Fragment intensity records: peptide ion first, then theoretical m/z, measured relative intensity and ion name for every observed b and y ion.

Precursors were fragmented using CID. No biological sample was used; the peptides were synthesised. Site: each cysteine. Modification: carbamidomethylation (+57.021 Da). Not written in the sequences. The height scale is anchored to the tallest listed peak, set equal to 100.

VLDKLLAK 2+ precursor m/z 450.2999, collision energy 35
147.113 5 y1
213.160 16 b2
218.150 6 y2
286.710 1 y5^2
328.187 6 b3
331.234 5 y3
344.224 9 y6^2
400.766 49 y7^2
444.318 10 y4
456.282 1 b4
569.366 4 b5
572.413 14 y5
682.450 9 b6
687.440 100 y6
753.487 16 b7
800.524 14 y7

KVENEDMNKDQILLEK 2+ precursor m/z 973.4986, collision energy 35
276.155 2 y2
357.213 12 b3
389.239 24 y3
471.256 6 b4
502.324 32 y4
600.299 22 b5
602.269 7 b10^2
615.408 12 y5
616.339 6 y10^2
666.298 7 b11^2
673.853 3 y11^2
715.326 58 b6
722.840 20 b12^2
738.374 3 y12^2
743.466 49 y6
779.383 32 b13^2
795.396 20 y13^2
835.925 54 b14^2
846.366 23 b7
858.493 36 y7
859.917 45 y14^2
900.446 81 b15^2
909.451 100 y15^2
960.409 17 b8
986.588 13 y8
1088.504 30 b9
1100.631 23 y9
1203.531 51 b10
1231.672 55 y10
1331.590 18 b11
1346.698 35 y11
1444.674 42 b12
1475.741 11 y12
1557.758 42 b13
1589.784 21 y13
1670.842 21 b14
1718.827 4 y14
1799.884 2 b15
1817.895 2 y15

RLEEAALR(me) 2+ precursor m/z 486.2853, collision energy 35
189.135 51 y1
270.192 8 b2
302.219 5 y2
373.256 5 y3
392.222 1 b7^2
399.235 31 b3
444.293 54 y4
528.278 35 b4
573.336 44 y5
599.315 12 b5
670.352 53 b6
702.378 30 y6
783.436 100 b7
815.462 37 y7

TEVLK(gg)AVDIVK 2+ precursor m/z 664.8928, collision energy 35
231.098 37 b2
246.181 9 y2
330.166 38 b3
359.265 23 y3
428.250 3 b7^2
443.250 13 b4
443.771 19 y7^2
474.292 60 y4
500.313 41 y8^2
542.306 3 b9^2
549.848 98 y9^2
573.361 34 y5
591.840 2 b10^2
614.369 6 y10^2
644.398 100 y6
685.388 34 b5
756.425 17 b6
855.493 39 b7
886.536 85 y7
970.520 22 b8
999.620 67 y8
1083.604 15 b9
1098.688 31 y9
1182.673 35 b10

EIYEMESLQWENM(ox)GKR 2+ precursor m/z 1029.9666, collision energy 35
360.235 10 y3
507.271 10 y4
535.240 5 b4
621.314 35 y5
632.809 10 y10^2
666.280 10 b5
750.356 40 y6
762.850 15 y12^2
795.323 20 b6
827.372 10 y13^2
882.355 10 b7
908.903 35 y14^2
936.436 100 y7
942.911 15 b15^2
965.445 70 y15^2
995.439 15 b8
1064.494 60 y8
1123.498 10 b9
1177.578 35 y9
1264.610 75 y10
1309.577 10 b10
1393.653 35 y11
1438.620 10 b11
1524.693 20 y12
1653.736 5 y13
1699.698 5 b13
1884.814 10 b15